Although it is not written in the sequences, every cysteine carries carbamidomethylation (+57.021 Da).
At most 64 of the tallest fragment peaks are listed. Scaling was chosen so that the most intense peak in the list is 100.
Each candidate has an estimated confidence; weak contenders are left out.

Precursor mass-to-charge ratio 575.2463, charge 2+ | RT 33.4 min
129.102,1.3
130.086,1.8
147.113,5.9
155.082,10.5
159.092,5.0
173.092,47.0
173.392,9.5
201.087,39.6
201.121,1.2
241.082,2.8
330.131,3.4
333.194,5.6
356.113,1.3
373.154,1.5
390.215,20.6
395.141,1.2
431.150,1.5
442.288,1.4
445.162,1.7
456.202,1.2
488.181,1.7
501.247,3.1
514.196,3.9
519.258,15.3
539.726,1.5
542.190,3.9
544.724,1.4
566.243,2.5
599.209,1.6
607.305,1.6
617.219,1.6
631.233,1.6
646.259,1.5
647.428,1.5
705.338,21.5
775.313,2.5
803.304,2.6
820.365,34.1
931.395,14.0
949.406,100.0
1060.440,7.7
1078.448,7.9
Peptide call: AEEDWEGWK
Reliability: near certain
Also possible: nothing close
Elemental formula: C52H68N12O18
Precursor mass error: +0.5 ppm
Explained intensity: 87%
Cleavages seen: 8 of 8
Taxon: Ferrimicrobium acidiphilum
Order not fixed by the main ion series: none
Labelled peaks: 129.10 [y1-H2O+], 130.09 [y1-NH3+], 147.11 [y1+], 159.09 [imm(W)], 173.09 [a2+], 201.09 [b2+], 330.13 [b3+], 333.19 [y2+], 373.15 [internal WEG], 390.22 [y3+], 445.16 [b4+], 488.18 [internal DWEG], 501.25 [y4-H2O+], 519.26 [y4+], 539.73 [y8++], 566.24 [precursor-H2O++], 631.23 [b5+], 705.34 [y5+], 820.37 [y6+], 931.40 [y7-H2O+], 949.41 [y7+], 1060.44 [y8-H2O+], 1078.45 [y8+]

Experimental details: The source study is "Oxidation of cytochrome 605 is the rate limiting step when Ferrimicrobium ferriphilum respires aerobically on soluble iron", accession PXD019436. The sample comes from Ferrimicrobium acidiphilum DSM 19497. Experimental condition: run type: fraction series; strain: DSM 19497; material: cells; fraction: basic reverse phase fraction 02. Peptides were produced with trypsin as the protease. Mass spectrometer Orbitrap Fusion, fragmentation HCD.